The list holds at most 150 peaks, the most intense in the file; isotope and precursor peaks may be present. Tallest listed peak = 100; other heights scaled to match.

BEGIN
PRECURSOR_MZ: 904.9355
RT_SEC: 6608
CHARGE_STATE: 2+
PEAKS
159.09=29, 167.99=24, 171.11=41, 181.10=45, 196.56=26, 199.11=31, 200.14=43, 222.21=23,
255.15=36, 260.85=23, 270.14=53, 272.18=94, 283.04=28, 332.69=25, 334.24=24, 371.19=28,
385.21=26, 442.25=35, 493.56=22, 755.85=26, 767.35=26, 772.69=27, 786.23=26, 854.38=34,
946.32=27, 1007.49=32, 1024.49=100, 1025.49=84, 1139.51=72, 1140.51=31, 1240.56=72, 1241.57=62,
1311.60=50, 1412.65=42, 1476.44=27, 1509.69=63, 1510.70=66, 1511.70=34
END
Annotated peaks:
- 854.38: y6
- 1024.49: y8
- 1139.51: y9
- 1240.56: y10
- 1311.60: y11
- 1412.65: y12
- 1509.69: y13
- 272.18: a2
- 171.11: internal GL
- 181.10: internal PT-H2O
- 199.11: internal PT
- 270.14: internal PTA
- 371.19: internal PTAT
- 159.09: imm(W)
- 1025.49: y8+i
- 1140.51: y9+i
- 1241.57: y10+i
- 1510.70: y13+i
- 1511.70: y13+2i
Proposed sequence: WIPTATN[Deamidated]GLELNYC[Carbamidomethyl]R - 99%
Elemental formula: C80H121N21O25S
Monoisotopic mass: 1807.8563 Da
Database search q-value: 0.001
Protein's organism: Sparus aurata
Precursor neutral mass: 1807.856 Da
Residues the ladder does not order: W1-I2, G8-L9, E10-R15

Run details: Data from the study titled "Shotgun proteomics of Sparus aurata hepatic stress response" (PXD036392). Organism(s): Sparus aurata. Sample conditions: material: liver; trial: net handling; time: 45 days. Digestion was done with trypsin. The mass spectrometer was Q Exactive.